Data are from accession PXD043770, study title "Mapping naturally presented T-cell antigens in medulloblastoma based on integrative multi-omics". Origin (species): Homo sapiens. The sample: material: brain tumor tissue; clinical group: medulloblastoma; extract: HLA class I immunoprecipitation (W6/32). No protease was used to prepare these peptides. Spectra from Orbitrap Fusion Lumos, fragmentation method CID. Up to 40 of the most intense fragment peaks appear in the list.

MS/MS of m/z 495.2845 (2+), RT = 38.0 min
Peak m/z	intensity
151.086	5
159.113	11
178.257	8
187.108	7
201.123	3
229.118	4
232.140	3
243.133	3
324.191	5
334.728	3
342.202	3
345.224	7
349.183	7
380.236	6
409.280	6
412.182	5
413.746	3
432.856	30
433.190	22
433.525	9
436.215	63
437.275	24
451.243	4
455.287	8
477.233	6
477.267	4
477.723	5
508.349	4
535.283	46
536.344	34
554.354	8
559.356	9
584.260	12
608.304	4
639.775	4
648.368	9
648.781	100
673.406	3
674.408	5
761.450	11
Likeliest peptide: EVLLVSSSR
How sure: 99%
Other candidates: none
Monoisotopic mass: 988.5553 Da
Mass error: -0.9 ppm
What each peak is: [(349.183, "y3+"), (436.215, "y4+"), (535.283, "y5+"), (648.368, "y6+"), (761.450, "y7+"), (229.118, "b2+"), (342.202, "b3+"), (455.287, "b4+"), (554.354, "b5+"), (324.191, "b3-H2O+"), (437.275, "b4-H2O+"), (536.344, "b5-H2O+"), (201.123, "a2+"), (159.113, "int VS-CO"), (187.108, "int VS")]